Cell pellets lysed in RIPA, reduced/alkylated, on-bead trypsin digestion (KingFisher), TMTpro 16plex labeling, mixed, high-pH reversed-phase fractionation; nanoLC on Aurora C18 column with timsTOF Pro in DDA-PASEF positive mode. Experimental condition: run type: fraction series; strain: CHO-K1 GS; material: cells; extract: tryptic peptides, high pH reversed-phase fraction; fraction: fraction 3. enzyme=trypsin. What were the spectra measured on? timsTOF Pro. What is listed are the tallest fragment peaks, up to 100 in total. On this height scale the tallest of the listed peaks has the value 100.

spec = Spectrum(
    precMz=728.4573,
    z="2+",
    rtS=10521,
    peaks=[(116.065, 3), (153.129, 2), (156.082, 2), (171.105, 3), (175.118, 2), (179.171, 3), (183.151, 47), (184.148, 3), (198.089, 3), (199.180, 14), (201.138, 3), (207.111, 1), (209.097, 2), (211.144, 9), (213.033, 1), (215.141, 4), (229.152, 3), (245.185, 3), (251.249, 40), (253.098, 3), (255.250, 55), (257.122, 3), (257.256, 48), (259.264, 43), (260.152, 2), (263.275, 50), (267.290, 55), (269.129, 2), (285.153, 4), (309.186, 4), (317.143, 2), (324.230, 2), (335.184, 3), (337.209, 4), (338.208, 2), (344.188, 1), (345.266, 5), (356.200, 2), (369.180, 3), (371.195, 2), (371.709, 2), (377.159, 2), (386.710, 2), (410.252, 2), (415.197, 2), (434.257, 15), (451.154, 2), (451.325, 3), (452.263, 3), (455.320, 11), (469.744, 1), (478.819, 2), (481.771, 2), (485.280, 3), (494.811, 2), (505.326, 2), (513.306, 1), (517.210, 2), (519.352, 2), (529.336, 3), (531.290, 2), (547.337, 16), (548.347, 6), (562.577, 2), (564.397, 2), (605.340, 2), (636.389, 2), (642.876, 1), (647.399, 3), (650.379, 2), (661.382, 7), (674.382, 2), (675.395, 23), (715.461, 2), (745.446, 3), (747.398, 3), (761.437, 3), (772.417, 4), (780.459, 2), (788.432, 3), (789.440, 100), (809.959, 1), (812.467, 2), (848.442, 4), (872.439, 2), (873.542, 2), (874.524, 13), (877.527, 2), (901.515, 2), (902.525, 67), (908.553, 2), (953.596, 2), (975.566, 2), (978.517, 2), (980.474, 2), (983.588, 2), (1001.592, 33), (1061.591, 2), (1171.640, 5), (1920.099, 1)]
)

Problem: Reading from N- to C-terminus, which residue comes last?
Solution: Leucine or isoleucine [L/I].

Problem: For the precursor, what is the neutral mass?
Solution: By the relation M = (m/z − 1.00728) × 2, M is 1454.900 Da.

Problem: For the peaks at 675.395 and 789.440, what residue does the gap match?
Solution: That is a gap of 114.045, so it matches asparagine (N) (residue mass 114.043).

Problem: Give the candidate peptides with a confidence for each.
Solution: [TMTpro]-ELQNLVPLLL
P(correct): 0.99
Next best: n/a

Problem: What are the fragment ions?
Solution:
245.185: y2
455.320: y4
434.257: b1
547.337: b2
675.395: b3
789.440: b4
902.525: b5
1001.592: b6
529.336: b2-H2O
772.417: b4-NH3
983.588: b6-H2O
519.352: a2
647.399: a3
874.524: a5